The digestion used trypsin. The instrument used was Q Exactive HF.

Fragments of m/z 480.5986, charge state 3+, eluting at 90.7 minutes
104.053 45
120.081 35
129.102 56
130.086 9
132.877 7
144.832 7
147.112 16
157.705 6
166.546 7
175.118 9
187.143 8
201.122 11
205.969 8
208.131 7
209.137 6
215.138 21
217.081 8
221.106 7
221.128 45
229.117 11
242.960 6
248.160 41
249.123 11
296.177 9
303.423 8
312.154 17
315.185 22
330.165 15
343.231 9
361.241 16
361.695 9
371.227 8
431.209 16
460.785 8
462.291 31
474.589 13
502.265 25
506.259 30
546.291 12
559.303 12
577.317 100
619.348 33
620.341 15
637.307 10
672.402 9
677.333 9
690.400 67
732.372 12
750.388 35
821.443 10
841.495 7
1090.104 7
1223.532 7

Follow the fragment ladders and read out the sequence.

Charge 3+ and m/z 480.5986 put the neutral mass of the precursor at 1438.774 Da.

y-ion ladder, read starting at the C-terminus, from H2O plus a proton (19.018):
y1 147.112: +128.094 = K
y2 248.160: +101.048 = T
y3 361.241: +113.081 = L/I
y4 462.291: +101.050 = T
y5 577.317: +115.026 = D
y6 690.400: +113.083 = L/I
y7 821.443: +131.043 = M
Last y -> MH+ (whole peptide): 618.34 = a gap, not read here

Starting from a proton (1.007), the b series reads from the N-terminus:
b2 249.123: +248.116 = possibly F + T
b4 506.259: +257.136 = possibly A + W, or E + K, or R + T
b5 619.348: +113.089 = L/I
b6 750.388: +131.040 = M

What the steps support is {248.116}{257.136}LMLDTLTK; they leave the rest open. Leu and Ile weigh the same, so both are written L.

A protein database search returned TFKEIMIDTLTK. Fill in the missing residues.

248.116 Da is TF, whose residues add up to 248.116.
257.136 Da is KE, whose residues add up to 257.138.
The peptide's calculated mass is 1438.774 Da.

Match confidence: confident, 99%
Peak labels:
ion	m/z
y5	577.317
y6	690.400
y1-H2O	129.102
immonium M	104.053
a2	221.128
y2	248.160
immonium F	120.081
b6	750.388
b5	619.348
y4	462.291
b4	506.259
internal KEIM	502.265
internal TL	215.138
internal IDT-H2O	312.154
y3	361.241
y1	147.112
internal IDT	330.165
prec-H2O+++	474.589
b6-H2O	732.372
y5-H2O	559.303
b2	249.123
internal ID-CO	201.122
internal ID	229.117
y7	821.443
y1-NH3	130.086
y3-H2O	343.231
internal KEI	371.227
internal DT	217.081
internal TL-CO	187.143